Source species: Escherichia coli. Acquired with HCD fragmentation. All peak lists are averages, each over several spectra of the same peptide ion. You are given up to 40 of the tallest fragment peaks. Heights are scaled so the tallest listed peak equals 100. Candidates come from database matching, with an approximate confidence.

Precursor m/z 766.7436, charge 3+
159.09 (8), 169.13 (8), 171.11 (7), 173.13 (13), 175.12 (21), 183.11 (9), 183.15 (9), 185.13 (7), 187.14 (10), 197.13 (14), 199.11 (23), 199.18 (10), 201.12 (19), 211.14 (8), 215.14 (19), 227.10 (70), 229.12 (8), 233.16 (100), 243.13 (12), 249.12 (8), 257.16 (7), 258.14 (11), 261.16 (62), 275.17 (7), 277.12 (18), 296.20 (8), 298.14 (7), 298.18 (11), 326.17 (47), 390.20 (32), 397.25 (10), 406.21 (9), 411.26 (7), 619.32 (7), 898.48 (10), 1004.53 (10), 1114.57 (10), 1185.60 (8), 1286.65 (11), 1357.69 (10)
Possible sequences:
* LFELPEVLATAGSHTLNVMQK, very high
Modifications: none
Formula: C103H168N26O31S
Explained intensity: 81%
Bond coverage: 10 of 20
Residues whose order the peaks leave open: L1-F2, P5-L8, G12-L16, N17-V18, Q20-K21
Fragment matches: 233.16: a(2); 227.10: internal PE; 261.16: b(2); 326.17: internal PEV; 390.20: b(3); 199.11: internal PE-CO; 215.14: internal TL; 201.12: internal EV-CO; 277.12: internal FE; 197.13: internal TL-H2O; 243.13: internal EL; 258.14: y(2)-NH3; 1286.65: y(12); 898.48: y(17)²⁺; 1114.57: y(10); 1357.69: y(13); 187.14: internal TL-CO; 406.21: y(3); 183.15: internal LP-CO; 249.12: internal FE-CO; 229.12: internal EV; 1185.60: y(11); 211.14: internal LP; 257.16: y(2)-H2O; 185.13: internal LA; 619.32: y(5); 275.17: y(2)